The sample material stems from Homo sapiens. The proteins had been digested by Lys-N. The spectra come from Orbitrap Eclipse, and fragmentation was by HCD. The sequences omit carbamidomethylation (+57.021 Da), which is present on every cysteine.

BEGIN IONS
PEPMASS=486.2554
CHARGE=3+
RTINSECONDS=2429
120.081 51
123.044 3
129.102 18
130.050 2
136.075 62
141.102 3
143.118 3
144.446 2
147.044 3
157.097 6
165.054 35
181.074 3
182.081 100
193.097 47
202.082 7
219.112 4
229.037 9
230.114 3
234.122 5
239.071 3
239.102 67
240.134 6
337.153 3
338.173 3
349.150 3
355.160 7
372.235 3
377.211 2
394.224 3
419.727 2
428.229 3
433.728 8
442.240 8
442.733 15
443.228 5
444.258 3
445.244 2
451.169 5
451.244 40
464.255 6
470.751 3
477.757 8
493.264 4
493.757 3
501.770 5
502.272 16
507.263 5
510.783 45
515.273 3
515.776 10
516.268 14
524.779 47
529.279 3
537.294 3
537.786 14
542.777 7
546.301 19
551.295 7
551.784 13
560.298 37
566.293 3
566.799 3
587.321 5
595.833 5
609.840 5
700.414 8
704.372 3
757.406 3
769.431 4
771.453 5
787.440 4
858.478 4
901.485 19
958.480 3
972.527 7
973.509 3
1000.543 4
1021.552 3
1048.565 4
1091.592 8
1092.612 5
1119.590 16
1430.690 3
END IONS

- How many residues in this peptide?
  The peptide has 13 residues.

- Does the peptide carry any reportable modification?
  None to report.

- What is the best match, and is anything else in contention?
  KSRVTQSNFAVGY
ID confidence: 99%

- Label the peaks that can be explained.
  {"120.081": "Imm-F", "129.102": "int(VG-CO)", "136.075": "Imm-Y", "157.097": "int(VG)", "182.081": "y1", "202.082": "int(SN)", "219.112": "int(FA)", "230.114": "int(TQ)", "239.102": "y2", "338.173": "y3", "349.150": "int(SNF)", "372.235": "b3", "394.224": "b7 2+", "442.240": "b8-H2O 2+", "442.733": "b8-NH3 2+", "444.258": "int(SRVT)", "451.244": "b8 2+", "515.776": "b9-H2O 2+", "516.268": "b9-NH3 2+", "524.779": "b9 2+", "551.295": "b10-H2O 2+", "551.784": "b10-NH3 2+", "560.298": "b10 2+", "700.414": "b6", "769.431": "b7-H2O", "787.440": "b7", "901.485": "b8", "1091.592": "a10", "1119.590": "b10"}

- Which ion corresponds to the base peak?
  m/z 182.081 is assigned as y1, that is, the last residue (Y), charge 1+.